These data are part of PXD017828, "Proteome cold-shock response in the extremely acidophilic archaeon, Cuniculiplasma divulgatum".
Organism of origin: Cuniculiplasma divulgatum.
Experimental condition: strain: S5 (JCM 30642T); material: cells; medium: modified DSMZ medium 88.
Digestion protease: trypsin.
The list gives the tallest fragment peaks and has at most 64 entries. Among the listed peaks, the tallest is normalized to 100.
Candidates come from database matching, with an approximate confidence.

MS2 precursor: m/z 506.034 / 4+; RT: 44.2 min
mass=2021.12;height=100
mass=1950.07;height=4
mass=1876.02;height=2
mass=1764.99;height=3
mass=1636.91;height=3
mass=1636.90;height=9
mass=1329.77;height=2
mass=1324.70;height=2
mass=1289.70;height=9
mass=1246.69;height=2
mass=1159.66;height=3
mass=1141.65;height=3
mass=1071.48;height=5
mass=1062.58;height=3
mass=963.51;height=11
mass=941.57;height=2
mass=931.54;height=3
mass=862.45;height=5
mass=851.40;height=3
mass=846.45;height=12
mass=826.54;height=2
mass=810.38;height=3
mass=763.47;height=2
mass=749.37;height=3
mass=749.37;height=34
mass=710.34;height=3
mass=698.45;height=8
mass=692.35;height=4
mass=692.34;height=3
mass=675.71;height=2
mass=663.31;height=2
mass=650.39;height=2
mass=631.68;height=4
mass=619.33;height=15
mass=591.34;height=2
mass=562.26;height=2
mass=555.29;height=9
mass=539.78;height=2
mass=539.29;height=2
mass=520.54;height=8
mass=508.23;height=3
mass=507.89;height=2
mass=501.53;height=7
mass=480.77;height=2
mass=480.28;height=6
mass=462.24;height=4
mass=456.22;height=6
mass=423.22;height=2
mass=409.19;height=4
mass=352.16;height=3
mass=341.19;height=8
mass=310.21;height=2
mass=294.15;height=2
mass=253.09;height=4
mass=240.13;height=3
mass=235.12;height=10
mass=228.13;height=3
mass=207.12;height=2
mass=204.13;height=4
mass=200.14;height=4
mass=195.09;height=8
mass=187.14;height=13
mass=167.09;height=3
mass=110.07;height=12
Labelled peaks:
  204.13 y2 +GK
  341.19 y3 +H
  456.22 y4 +D
  555.29 y5 +V
  692.35 y6 +H
  749.37 y7 +G
  862.45 y8 +I
  963.51 y9 +T
  1062.58 y10 +V
  1289.70 y12 +NL
  1636.90 y15 +PHI
  1764.99 y16 +K
  631.68 y17^3 +Q
  1950.07 y18 +G
  619.33 b6
  846.45 b8 +IN
  480.28 b9^2 +L
  1159.66 b11 +VT
  1329.77 b13 +IG
  423.22 y8-17^2
  1876.02 y17-17
  1141.65 b11-18
  591.34 a6
  501.53 precursor-18^4
  2021.12 precursor
  352.16 internal HVD
  409.19 internal GHVD
  462.24 internal PHIN
Match: AGQKPHINLVTIGHVDHGK (confidence 99%)
PTMs: none
Monoisotopic mass: 2020.0966 Da
Share of listed intensity explained: 67%
Backbone bonds with an ion: 16 of 18
Protein: Elongation factor 1-alpha (tuf, A0A1N5VKZ6)
Location: 2-20
Measured neutral mass: 2020.107 Da